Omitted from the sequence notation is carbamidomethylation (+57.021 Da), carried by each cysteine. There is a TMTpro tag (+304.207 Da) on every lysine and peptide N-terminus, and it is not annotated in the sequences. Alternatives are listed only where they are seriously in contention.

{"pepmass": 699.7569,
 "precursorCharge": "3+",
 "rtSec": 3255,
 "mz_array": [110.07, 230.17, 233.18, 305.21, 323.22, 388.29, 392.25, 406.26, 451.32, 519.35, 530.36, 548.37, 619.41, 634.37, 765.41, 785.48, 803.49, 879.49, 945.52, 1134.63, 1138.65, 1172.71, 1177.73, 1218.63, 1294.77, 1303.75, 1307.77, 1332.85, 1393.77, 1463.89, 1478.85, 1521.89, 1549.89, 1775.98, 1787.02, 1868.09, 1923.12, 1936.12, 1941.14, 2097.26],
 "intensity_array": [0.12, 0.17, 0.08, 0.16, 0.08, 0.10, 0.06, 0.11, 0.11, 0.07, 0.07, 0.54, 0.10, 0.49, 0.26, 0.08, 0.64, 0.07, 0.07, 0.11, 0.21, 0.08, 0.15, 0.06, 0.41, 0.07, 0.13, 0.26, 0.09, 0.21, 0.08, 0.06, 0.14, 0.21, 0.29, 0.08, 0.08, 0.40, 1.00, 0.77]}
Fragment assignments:
* 451.32 = y1
* 548.37 = y2
* 619.41 = y3
* 803.49 = y5
* 1332.85 = y7
* 1463.89 = y8
* 406.26 = b1
* 519.35 = b2
* 634.37 = b3
* 765.41 = b4
* 1294.77 = b6
* 1478.85 = b8
* 1549.89 = b9
* 530.36 = y2-18
* 785.48 = y5-18
* 1521.89 = a9
* 2097.26 = prec
* 305.21 = intact tag
Possible identities:
#1 TIDMPKPSAPK - 99%
Molecular formula: C76[13C]21H164N16[15N]6O25S
Share of listed intensity explained: 55%
Protein: Testis expressed 2 (Tex2, G3V9L1)
Residues: 12-22
Species: Rattus norvegicus
Order not shown by the fragments: P5-K6, P7-S8

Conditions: The sample material stems from Rattus norvegicus. Experimental condition: material: hippocampus; time: young adult (8 weeks old at start); tmt mix: ethanol gavage and water gavage rats; fraction: 13. Digestion: trypsin. The experiment used Q Exactive HF as its mass spectrometer.